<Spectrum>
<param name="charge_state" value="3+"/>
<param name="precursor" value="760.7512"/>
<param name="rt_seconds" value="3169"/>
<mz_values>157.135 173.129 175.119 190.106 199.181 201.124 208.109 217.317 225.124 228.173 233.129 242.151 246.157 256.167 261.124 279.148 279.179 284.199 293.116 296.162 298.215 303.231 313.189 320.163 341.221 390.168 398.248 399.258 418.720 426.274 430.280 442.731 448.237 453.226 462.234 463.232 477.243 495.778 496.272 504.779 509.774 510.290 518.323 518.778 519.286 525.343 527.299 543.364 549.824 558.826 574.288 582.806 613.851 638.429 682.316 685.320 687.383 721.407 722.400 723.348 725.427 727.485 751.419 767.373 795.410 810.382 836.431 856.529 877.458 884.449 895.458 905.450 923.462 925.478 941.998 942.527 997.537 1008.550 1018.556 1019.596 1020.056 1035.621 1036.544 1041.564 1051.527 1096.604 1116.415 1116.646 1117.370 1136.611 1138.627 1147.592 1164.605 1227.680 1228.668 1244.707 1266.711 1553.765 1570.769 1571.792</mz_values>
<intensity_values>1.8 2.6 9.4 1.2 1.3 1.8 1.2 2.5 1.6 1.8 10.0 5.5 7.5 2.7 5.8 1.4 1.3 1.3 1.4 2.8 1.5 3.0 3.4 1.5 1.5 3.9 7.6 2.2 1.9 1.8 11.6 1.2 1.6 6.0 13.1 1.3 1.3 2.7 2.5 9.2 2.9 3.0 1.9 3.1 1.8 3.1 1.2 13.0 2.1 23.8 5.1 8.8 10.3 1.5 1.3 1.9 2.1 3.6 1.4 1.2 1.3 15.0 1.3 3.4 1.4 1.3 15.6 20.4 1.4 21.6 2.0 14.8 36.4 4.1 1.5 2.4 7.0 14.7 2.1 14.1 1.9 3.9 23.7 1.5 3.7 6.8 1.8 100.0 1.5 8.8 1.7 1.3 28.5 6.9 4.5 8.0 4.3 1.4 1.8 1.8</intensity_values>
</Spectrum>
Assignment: IQRPPEDSIQPYEK(+56.03)IK(+56.03)AR [0.90]
Calculated monoisotopic mass: 2279.2274 Da | Precursor mass error: +1.9 ppm | Explained intensity: 76% | Bonds covered: 14 of 17 | Protein: UTP--glucose-1-phosphate uridylyltransferase (UGP2, Q16851) | Position in protein: 78-95 | Protein's organism: Homo sapiens | Precursor neutral mass: 2279.232 Da
Peak labels: 175.119: y1, 246.157: y2, 430.280: y3, 543.364: y4, 727.485: y5, 856.529: y6, 1019.596: y7, 1116.646: y8, 558.826: y8 2+, 1244.707: y9, 941.998: y15 2+, 1020.056: y16 2+, 242.151: b2, 398.248: b3, 721.407: b6, 836.431: b7, 418.720: b7 2+, 923.462: b8, 462.234: b8 2+, 1036.544: b9, 518.778: b9 2+, 1164.605: b10, 582.806: b10 2+, 1553.765: b13, 549.824: y8-H2O 2+, 1227.680: y9-NH3, 613.851: y9-H2O 2+, 225.124: b2-NH3, 905.450: b8-H2O, 453.226: b8-H2O 2+, 509.774: b9-H2O 2+, 1147.592: b10-NH3, 574.288: b10-NH3 2+, 1008.550: a9, 1136.611: a10, 173.129: SI-CO internal, 201.124: SI internal, 228.173: K(+56.03)A-CO internal, 233.129: PY-CO internal, 256.167: K(+56.03)A internal, 261.124: PY internal, 293.116: YE internal, 298.215: K(+56.03)I internal, 390.168: PYE internal

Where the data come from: The sample under study is from Homo sapiens. Sample conditions: strain: U2OS; material: cells (histone gel bands from total extract). Proteins were proteolysed with trypsin. Measured on Q Exactive HF (HCD).